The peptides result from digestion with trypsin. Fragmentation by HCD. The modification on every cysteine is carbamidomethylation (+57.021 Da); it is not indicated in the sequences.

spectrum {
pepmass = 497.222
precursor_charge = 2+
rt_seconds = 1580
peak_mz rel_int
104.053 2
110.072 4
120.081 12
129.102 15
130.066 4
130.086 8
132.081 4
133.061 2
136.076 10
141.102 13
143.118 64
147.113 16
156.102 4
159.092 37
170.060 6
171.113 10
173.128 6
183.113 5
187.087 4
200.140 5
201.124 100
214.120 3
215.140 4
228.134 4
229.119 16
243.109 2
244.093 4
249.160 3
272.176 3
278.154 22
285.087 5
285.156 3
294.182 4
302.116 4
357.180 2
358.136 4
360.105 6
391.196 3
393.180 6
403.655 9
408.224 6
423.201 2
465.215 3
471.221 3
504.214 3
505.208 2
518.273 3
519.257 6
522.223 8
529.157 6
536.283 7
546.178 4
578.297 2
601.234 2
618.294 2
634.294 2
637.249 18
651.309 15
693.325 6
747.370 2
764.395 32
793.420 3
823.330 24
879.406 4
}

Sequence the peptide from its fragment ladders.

A neutral mass of 992.429 Da follows from the precursor at m/z 497.222 with charge 2+.

y series from the C-terminal end, starting value H2O + H+ (19.018):
y1 147.113: +128.095 = K
y2 278.154: +131.041 = M
y3 393.180: +115.026 = D
y4 522.223: +129.043 = E
y5 637.249: +115.026 = D
y6 823.330: +186.081 = W
Delta (MH+ - last y): 170.11 = a gap that could be A + V, or G + L/I

These singly charged ions give only part of the sequence: (170.11 Da)WDEDMK.

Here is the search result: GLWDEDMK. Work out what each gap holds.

The gap of 170.11 is GL, calculated 170.106.
Its calculated mass is 992.427 Da, and the precursor gives 992.429.

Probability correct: 99%
Explained peaks: 104.05: imm M, 129.10: y1-H2O, 130.09: y1-NH3, 143.12: a2, 147.11: y1, 159.09: imm W, 171.11: b2, 278.15: y2, 360.11: int. DED, 393.18: y3, 403.66: y6-NH3^2, 504.21: y4-H2O, 522.22: y4, 637.25: y5, 823.33: y6